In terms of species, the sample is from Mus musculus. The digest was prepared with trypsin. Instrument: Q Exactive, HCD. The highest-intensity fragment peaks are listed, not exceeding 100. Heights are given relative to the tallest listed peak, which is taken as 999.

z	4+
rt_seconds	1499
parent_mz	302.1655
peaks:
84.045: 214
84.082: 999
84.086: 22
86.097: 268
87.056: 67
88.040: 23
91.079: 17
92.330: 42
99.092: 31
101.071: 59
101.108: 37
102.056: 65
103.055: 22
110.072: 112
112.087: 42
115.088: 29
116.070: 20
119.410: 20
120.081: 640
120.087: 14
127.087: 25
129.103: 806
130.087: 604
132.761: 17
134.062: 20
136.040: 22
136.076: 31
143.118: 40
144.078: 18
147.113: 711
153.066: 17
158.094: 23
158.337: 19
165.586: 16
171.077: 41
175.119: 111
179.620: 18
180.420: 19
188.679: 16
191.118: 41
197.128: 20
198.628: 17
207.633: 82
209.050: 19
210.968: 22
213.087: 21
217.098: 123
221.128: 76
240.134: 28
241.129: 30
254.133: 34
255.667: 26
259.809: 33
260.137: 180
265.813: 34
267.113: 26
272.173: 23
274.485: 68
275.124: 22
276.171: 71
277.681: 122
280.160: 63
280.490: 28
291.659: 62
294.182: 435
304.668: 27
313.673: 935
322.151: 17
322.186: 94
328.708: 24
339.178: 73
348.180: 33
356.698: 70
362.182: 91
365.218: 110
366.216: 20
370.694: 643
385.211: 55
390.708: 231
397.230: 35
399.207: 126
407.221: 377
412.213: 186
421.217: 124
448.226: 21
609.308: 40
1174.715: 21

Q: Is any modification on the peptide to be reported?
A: None.

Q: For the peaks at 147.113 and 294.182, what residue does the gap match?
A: Spacing 147.069 -> phenylalanine (F), residue mass 147.068.

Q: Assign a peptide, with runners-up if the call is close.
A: TRRPDNTAFK
Assignment confidence: very strong

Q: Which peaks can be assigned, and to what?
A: 147.113 [y1] | 294.182 [y2] | 365.218 [y3] | 207.633 [b3^2] | 313.673 [b5^2] | 370.694 [b6^2] | 421.217 [b7^2] | 129.103 [y1-H2O] | 130.087 [y1-NH3] | 276.171 [y2-H2O] | 241.129 [b2-NH3] | 397.230 [b3-NH3] | 198.628 [b3-H2O^2] | 609.308 [b5-NH3] | 304.668 [b5-H2O^2] | 362.182 [b6-NH3^2] | 412.213 [b7-H2O^2] | 448.226 [b8-NH3^2] | 213.087 [int. PD] | 84.082 [Imm-K-NH3] | 87.056 [Imm-N] | 88.040 [Imm-D] | 101.108 [Imm-K] | 112.087 [Imm-R-NH3] | 120.081 [Imm-F]